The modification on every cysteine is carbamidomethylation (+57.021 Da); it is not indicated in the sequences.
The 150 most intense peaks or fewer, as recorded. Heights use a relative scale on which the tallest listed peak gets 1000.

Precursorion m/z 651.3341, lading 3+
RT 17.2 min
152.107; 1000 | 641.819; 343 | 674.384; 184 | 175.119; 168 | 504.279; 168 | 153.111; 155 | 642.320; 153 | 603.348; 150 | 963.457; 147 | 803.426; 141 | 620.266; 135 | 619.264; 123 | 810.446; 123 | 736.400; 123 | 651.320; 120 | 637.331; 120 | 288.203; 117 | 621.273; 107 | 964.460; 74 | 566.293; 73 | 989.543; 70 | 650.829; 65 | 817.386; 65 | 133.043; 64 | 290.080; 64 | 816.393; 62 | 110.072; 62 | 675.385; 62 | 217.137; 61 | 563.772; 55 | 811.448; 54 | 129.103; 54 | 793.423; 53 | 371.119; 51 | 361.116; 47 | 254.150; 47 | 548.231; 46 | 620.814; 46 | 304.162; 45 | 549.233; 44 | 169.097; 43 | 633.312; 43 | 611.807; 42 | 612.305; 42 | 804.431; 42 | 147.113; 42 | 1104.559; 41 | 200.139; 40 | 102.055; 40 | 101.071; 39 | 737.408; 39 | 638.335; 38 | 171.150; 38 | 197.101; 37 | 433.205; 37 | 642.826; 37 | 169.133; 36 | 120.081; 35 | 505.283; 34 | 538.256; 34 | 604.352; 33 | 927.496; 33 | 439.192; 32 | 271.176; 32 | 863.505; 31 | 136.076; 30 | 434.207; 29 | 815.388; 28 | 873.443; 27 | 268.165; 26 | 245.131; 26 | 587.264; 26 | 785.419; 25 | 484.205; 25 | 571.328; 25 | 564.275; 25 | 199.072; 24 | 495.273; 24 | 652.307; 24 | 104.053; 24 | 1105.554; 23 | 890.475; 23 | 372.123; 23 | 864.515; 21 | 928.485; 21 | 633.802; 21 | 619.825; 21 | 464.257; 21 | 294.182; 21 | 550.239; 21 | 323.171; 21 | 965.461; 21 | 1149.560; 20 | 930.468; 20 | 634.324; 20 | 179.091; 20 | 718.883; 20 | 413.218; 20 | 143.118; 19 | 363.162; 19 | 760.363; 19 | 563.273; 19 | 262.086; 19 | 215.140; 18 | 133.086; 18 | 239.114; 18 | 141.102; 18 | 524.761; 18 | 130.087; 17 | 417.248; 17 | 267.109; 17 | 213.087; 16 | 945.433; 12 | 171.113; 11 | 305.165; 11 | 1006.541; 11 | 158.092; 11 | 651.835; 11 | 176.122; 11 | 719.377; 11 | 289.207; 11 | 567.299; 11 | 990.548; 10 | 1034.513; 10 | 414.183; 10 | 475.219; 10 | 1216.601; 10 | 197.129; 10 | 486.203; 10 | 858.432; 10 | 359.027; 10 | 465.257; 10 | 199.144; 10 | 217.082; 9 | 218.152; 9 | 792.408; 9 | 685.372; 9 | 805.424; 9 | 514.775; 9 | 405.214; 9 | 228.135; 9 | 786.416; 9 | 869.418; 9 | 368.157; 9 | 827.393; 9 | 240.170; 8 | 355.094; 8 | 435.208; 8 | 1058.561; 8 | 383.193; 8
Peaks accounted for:
175.119,y1
288.203,y2
417.248,y3
504.279,y4
603.348,y5
674.384,y6
803.426,y7
963.457,y8
1216.601,y10
199.144,b2
566.293,b5
637.331,b6
736.400,b7
793.423,b8
989.543,b9
495.273,b9^2
158.092,y1-NH3
271.176,y2-NH3
785.419,y7-H2O
171.150,a2
228.135,int(AVG)
361.116,int(CEA)
368.157,int(THE)
414.183,int(GK(cr)C)
439.192,int(THEA)
486.203,int(K(cr)CE)
102.055,E immonium
110.072,H immonium
133.043,C(cam) immonium
176.122,y1 M+1
289.207,y2 M+1
505.283,y4 M+1
567.299,b5 M+1
604.352,y5 M+1
638.335,b6 M+1
675.385,y6 M+1
737.408,b7 M+1
786.416,y7-H2O M+1
804.431,y7 M+1
964.460,y8 M+1
965.461,y8 M+2
990.548,b9 M+1
Candidate sequences: {"VVTHEAVGK(cr)CEAVSEIR": 0.99}
Mods: crotonylation on K9; Chemical formula: C83H138N24O28S; Mass error: -1.5 ppm; Intensity explained: 33%; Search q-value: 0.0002; Source protein: Multifunctional Ser/Thr-tRNA deacylase ProXp-y (proXp-y, P64484); Position in protein: 27-43; Observed mass: 1950.980 Da

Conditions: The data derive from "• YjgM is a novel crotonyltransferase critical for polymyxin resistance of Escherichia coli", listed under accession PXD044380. The material is from Escherichia coli. Sample conditions: material: whole-cell protein; genotype: wild type; extract: crotonyl-lysine peptide enrichment. enzyme=trypsin. MS instrument: Q Exactive | fragmentation: HCD.